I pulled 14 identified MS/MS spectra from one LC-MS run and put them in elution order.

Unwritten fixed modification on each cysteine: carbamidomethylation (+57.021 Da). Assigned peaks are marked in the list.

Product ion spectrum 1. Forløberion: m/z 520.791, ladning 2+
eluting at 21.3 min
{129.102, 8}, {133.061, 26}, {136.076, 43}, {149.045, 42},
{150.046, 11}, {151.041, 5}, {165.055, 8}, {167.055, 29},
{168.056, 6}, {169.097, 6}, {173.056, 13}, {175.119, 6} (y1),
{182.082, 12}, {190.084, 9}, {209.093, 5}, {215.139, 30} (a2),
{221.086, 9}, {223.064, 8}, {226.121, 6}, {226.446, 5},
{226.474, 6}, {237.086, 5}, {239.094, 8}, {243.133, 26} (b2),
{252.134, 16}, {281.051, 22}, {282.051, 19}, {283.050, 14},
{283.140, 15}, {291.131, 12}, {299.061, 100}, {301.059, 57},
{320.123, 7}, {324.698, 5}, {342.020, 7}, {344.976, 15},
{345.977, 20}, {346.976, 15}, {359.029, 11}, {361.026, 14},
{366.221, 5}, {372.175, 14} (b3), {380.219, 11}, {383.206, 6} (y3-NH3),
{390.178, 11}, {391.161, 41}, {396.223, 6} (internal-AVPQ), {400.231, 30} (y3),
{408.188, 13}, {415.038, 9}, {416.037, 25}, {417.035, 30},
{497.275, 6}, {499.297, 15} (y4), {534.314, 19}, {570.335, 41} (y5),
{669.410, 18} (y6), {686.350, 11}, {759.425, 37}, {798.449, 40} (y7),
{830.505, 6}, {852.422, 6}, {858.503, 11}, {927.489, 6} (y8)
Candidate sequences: {"LEEVAVPQR": "99%"}
Chemical formula: C45H77N13O15
Stretches of unproven order: P7-Q8

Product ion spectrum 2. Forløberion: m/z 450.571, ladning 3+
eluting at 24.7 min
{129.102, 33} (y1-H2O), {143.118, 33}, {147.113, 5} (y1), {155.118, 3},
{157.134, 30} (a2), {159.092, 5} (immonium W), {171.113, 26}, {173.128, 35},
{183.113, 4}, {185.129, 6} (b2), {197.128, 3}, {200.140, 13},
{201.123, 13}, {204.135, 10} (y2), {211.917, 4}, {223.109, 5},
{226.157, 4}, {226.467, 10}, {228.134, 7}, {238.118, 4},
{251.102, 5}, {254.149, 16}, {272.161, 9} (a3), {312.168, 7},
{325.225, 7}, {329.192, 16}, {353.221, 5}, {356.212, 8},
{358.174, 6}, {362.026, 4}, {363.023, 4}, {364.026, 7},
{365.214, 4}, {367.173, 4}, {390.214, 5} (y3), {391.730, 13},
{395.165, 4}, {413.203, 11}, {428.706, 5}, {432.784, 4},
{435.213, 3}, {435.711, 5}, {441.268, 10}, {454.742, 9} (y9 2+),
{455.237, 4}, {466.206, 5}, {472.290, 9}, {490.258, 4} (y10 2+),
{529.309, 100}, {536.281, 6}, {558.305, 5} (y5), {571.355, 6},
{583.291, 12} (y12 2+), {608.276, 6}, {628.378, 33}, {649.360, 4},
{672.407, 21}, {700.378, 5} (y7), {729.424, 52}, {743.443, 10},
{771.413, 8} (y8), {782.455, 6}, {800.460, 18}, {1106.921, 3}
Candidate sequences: {"ALDAAHAAAPAWGK": "99%"}
Chemical formula: C61H92N18O17
Stretches of unproven order: A1-L2, D3-A4, P10-A11

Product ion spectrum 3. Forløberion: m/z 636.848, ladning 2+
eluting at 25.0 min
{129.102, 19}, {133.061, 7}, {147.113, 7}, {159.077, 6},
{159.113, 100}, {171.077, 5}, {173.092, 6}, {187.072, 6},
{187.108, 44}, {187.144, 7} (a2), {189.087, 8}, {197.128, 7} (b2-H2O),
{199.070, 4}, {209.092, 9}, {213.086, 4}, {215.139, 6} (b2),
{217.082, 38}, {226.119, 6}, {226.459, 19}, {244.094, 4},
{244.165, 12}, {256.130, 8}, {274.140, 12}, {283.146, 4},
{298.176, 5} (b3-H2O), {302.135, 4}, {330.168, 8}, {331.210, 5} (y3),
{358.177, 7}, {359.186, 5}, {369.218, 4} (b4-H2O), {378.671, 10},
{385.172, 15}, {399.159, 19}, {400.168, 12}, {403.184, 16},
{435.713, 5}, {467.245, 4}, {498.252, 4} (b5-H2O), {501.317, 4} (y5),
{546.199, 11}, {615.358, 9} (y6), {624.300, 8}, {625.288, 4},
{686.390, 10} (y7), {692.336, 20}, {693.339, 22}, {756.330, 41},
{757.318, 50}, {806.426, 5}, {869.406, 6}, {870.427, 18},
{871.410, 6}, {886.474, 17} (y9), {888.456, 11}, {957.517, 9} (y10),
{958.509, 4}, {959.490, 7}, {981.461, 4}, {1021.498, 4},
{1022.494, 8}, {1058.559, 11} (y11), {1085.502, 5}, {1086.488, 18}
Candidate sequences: {"LTTAEAANGIGVR": "90%"}
Chemical formula: C53H93N17O19
Stretches of unproven order: L1-T2, E5-A6, G9-I10, G11-R13

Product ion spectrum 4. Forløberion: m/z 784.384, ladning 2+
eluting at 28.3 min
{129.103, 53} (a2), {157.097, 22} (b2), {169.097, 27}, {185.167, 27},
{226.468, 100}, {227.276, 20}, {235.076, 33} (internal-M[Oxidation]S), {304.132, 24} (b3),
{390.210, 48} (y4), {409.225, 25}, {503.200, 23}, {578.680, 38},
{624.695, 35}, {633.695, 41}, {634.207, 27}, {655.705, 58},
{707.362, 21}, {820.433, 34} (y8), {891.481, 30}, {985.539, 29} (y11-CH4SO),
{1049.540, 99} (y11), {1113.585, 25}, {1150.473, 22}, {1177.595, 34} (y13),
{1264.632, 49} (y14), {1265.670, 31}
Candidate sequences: {"GVM[Oxidation]SGAGTALM[Oxidation]GIGSAR": "99%"}
Chemical formula: C62H110N20O23S2
Stretches of unproven order: G1-V2, G5-A6, G7-A9, L10-I13, G14-R17

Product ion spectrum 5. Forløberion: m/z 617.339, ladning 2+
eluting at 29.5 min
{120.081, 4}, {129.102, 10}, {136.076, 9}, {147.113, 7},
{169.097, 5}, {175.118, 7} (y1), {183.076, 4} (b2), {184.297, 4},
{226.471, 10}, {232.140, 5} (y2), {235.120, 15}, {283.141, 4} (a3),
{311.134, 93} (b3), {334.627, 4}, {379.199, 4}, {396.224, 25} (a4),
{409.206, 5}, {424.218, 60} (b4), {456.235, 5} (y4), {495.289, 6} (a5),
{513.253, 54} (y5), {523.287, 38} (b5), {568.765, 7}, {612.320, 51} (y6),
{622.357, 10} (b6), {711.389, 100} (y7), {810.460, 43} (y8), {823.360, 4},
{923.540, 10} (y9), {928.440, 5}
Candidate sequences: {"[Gln->pyro-Glu]-QAQLVVVGSHGR": "99%"}
Chemical formula: C53H88N18O16
Stretches of unproven order: Q1-A2, S9-H10

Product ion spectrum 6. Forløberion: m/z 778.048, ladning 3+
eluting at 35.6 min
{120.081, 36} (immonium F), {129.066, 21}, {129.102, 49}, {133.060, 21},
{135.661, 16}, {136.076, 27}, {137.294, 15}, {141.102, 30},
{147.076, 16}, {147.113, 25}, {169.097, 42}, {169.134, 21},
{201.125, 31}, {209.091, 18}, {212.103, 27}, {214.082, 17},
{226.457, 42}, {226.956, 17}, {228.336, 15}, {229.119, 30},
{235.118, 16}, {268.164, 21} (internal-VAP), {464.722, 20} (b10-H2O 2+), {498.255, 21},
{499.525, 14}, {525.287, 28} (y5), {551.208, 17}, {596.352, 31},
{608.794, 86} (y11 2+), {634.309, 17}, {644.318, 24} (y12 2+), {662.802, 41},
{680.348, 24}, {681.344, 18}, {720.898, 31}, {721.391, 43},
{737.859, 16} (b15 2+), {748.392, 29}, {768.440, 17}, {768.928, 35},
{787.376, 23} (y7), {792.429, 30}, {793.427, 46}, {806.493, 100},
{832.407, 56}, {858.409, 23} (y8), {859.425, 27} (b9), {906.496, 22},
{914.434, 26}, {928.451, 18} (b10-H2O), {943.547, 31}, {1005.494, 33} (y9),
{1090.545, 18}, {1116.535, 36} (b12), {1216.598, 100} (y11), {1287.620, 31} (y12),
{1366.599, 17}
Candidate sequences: {"KEGDTGGTISVAPNFAFDHAAAR": "90%"}
Chemical formula: C101H154N30O34
Stretches of unproven order: K1-I9, S10-V11, P13-N14, F17-D18, H19-R23

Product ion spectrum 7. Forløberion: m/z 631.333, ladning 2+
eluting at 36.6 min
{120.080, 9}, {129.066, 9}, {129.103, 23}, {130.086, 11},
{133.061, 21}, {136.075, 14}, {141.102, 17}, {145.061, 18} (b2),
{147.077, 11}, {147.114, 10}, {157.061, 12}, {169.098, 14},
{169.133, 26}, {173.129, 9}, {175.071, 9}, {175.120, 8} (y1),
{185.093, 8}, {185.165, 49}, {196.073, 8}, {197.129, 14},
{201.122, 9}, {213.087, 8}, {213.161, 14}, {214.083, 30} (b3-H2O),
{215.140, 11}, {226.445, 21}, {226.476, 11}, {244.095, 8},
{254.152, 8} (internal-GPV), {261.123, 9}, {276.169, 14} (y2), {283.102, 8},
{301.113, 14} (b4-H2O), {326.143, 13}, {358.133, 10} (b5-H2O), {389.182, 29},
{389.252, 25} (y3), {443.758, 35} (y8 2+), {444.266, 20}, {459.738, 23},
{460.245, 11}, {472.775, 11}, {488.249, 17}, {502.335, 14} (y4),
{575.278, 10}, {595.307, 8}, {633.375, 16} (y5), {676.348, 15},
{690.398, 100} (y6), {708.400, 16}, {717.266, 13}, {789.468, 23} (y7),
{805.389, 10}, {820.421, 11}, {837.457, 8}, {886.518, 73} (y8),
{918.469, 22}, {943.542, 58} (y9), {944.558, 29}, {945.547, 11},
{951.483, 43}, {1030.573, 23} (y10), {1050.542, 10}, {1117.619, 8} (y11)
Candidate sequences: {"GSSSGPVGMILTR": "99%"}
Chemical formula: C52H92N16O18S
Stretches of unproven order: G1-S2

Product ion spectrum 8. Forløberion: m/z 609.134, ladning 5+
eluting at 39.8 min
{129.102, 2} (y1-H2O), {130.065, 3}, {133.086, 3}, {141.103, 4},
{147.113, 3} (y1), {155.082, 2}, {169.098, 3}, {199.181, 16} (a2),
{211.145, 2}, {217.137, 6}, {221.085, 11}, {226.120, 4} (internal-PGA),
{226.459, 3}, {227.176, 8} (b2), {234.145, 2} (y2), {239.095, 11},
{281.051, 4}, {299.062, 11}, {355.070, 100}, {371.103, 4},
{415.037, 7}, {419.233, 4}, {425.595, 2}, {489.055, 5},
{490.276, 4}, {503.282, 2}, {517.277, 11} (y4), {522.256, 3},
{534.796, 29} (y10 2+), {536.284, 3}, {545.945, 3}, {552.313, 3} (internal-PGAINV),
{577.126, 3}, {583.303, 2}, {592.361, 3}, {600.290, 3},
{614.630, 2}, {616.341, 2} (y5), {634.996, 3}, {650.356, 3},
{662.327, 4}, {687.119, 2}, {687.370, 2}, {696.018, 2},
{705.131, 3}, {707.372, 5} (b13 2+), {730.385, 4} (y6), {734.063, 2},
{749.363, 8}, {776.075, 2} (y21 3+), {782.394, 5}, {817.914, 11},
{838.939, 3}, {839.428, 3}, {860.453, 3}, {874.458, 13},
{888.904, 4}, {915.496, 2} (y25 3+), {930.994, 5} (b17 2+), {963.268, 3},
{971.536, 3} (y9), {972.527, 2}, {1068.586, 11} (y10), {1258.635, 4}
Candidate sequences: {"ILAPAHLPQEQSQRPGHIPGAINVPWSK": "90%"}
Chemical formula: C138H217N41O37
Stretches of unproven order: P4-L7, P8-Q13, R14-H17, G20-I22, P25-W26

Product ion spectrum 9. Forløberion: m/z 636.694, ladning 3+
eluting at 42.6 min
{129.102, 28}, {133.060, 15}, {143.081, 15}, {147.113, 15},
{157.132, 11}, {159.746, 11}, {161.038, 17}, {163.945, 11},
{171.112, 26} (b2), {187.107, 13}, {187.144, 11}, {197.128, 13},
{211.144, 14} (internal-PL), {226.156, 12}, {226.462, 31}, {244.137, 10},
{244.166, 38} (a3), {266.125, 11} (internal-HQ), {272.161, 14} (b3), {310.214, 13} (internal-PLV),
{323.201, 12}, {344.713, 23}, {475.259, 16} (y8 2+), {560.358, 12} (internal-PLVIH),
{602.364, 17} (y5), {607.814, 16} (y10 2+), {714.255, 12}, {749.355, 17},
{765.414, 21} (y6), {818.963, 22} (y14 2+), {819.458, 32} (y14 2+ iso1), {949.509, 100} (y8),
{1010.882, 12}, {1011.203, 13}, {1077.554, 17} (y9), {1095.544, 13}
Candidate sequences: {"LGTPLVIHQPSYSLLNR": "90%"}
Chemical formula: C87H142N24O24
Stretches of unproven order: L1-G2, P4-I7, P10-S11, S13-R17

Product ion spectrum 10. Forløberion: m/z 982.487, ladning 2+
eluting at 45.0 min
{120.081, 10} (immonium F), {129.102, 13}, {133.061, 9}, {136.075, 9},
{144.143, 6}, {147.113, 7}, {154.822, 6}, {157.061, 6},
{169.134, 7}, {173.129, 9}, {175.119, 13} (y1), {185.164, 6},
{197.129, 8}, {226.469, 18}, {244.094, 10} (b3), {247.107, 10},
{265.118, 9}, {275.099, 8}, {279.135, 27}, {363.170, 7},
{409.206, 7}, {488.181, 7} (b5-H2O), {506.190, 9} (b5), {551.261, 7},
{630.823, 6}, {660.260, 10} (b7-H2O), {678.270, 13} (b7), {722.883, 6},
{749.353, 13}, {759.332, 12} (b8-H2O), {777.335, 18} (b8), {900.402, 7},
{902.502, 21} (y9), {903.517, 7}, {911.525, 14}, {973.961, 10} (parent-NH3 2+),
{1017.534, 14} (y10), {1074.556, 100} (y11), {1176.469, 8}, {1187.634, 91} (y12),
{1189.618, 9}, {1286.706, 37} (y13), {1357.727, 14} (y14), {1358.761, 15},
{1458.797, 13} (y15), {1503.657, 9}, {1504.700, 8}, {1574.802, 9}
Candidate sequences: {"GEGFDTAVIGDGSQALTAVR": "90%"}
Chemical formula: C83H134N24O31
Stretches of unproven order: G1-G3, F4-D5, G12-V19

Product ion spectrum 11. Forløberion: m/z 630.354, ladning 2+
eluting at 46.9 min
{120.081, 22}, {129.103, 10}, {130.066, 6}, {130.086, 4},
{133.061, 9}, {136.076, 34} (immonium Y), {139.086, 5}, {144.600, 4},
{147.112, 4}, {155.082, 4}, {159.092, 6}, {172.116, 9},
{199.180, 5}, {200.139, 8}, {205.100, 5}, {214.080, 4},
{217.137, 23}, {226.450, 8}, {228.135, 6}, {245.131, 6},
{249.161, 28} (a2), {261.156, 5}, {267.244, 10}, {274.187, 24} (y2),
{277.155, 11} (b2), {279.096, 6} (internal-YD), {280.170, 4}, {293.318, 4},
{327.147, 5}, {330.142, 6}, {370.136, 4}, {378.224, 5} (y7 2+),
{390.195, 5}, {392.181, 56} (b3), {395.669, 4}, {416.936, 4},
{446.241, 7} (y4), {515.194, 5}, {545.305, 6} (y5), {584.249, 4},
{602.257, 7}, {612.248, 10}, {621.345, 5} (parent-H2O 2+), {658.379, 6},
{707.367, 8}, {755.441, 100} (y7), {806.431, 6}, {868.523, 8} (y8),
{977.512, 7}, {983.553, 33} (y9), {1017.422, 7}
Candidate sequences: {"LYDLPIVGDVR": "99%"}
Chemical formula: C58H94N14O17
Stretches of unproven order: L1-Y2, P5-I6, G8-D9, V10-R11

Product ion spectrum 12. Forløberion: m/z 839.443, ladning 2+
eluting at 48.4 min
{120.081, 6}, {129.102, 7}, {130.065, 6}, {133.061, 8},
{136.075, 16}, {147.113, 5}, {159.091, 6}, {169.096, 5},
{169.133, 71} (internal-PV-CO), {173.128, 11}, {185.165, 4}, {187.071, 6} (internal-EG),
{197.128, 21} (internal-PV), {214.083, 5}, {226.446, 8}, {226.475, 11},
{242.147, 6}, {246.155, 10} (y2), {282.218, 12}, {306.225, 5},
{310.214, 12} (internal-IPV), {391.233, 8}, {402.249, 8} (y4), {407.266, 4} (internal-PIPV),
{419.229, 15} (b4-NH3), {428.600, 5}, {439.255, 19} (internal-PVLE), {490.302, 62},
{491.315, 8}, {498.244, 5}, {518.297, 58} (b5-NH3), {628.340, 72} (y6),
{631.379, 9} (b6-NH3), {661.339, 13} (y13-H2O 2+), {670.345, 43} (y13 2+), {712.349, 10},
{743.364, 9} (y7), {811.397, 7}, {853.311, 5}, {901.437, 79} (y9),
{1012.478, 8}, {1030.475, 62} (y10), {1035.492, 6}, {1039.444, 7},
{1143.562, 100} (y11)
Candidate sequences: {"QPIPVLEGTDPEGVAR": "99%"}
Chemical formula: C73H120N20O25
Stretches of unproven order: Q1-I3, P4-V5, G8-T9, P11-E12, G13-V14, A15-R16

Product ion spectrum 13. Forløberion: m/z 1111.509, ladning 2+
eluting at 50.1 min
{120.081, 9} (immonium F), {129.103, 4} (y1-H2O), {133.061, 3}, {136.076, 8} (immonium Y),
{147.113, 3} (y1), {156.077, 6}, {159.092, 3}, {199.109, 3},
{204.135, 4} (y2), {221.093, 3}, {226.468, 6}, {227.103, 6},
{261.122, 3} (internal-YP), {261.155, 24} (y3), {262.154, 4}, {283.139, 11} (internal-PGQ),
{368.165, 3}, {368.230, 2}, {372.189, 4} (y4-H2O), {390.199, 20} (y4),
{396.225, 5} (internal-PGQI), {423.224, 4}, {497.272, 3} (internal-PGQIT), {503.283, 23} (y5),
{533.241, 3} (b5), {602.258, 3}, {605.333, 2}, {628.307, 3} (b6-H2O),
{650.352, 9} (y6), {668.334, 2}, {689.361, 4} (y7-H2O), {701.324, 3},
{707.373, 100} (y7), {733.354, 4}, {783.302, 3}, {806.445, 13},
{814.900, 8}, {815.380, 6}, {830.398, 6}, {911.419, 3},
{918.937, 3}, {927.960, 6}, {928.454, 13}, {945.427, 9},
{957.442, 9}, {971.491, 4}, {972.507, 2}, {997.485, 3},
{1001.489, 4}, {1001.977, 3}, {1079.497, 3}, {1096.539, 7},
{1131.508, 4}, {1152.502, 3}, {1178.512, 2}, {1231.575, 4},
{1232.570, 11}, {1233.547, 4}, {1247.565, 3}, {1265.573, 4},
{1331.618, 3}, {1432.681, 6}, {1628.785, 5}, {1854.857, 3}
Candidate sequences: {"SYPGQITSNM[Oxidation]FCLGFLEGGK": "90%"}
Chemical formula: C98H148N24O31S2
Stretches of unproven order: S1-Q5, I6-L13

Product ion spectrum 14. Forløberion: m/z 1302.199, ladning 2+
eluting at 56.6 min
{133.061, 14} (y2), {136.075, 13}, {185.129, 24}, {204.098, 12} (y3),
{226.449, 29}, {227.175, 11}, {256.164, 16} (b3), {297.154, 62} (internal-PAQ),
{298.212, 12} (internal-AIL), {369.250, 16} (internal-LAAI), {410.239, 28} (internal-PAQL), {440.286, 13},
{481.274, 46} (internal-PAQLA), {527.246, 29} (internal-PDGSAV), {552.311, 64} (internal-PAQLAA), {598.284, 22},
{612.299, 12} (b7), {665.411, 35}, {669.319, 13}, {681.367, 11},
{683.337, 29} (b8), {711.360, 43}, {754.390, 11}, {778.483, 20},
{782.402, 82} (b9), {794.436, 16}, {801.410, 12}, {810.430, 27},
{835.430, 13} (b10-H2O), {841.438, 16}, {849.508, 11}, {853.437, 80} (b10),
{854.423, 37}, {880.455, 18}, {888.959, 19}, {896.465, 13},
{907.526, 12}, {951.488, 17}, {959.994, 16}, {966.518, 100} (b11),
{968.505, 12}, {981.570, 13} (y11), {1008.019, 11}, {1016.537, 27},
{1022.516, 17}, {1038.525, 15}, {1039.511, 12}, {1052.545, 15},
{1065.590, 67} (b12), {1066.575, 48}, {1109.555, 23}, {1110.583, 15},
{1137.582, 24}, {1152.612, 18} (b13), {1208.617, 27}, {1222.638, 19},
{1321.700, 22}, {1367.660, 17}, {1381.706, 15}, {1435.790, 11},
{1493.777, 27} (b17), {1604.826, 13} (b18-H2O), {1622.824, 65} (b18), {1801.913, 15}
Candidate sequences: {"AALPDGSAVAIVSGGNIEPAQLAAILAGG": "90%"}
Chemical formula: C114H191N31O38
Stretches of unproven order: A1-L3, P4-S7, G14-I17, P19-L26

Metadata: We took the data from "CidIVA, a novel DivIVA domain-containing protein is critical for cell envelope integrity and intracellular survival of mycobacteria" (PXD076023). The study examines the function of DivIVA-domain proteins of Mycobacterium smegmatis, here the interaction partners of Msm5083 in lipid biogenesis. Anti-FLAG immunoprecipitates from a strain expressing 3XFLAG-tagged Msm5083 and from a control strain carrying the empty 3XFLAG vector, both grown 12 h, were compared in four biological replicates each. Recorded for this sample: organism: Mycobacterium smegmatis; material: cell lysate immunoprecipitate; treatment: anti-FLAG pull-down; time: 12 h growth. Digest: trypsin. Acquisition details: instrument orbitrap, fragmentation HCD.